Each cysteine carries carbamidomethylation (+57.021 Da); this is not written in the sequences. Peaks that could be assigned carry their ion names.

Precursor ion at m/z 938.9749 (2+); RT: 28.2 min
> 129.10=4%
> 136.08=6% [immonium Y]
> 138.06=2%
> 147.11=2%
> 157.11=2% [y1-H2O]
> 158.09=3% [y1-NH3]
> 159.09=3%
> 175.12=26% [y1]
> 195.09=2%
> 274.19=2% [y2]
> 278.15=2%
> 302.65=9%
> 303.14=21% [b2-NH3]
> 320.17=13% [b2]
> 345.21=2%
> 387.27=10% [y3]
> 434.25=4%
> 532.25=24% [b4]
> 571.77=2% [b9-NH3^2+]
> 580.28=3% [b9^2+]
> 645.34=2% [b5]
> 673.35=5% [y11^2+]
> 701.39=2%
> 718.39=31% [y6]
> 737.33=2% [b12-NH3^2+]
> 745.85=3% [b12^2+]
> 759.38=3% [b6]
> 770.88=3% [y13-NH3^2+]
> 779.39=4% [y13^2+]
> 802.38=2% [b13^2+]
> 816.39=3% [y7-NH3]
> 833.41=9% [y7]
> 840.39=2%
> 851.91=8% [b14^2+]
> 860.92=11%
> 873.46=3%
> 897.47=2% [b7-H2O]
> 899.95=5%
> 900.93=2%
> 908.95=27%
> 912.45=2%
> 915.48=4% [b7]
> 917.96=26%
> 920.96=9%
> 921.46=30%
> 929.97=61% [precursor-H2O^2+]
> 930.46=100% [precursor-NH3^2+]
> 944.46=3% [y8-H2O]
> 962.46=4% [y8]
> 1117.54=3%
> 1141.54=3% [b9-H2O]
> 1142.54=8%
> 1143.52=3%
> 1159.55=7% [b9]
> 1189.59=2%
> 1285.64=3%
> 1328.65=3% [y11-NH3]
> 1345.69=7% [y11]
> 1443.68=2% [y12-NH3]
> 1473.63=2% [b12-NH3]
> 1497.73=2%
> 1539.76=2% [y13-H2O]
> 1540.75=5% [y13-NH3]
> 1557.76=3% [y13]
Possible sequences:
- YRPDLNREDAMELVR - 99%
Modifications: none
Molecular formula: C79H129N25O26S
Precursor mass error: +4.9 ppm
Backbone bonds with an ion: 10 of 14
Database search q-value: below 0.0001
From protein: Proteasome subunit beta (EmuJ_000062300, A0A087VXI5)
Order not shown by the fragments: Y1-R2, P3-D4, A10-E12

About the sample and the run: organism=Echinococcus multilocularis. The sample: material: metacestode vesicle tissue; method: nanoLC C18, Q Exactive, data-dependent label-free. The sample was digested using trypsin. Precursors were fragmented using HCD.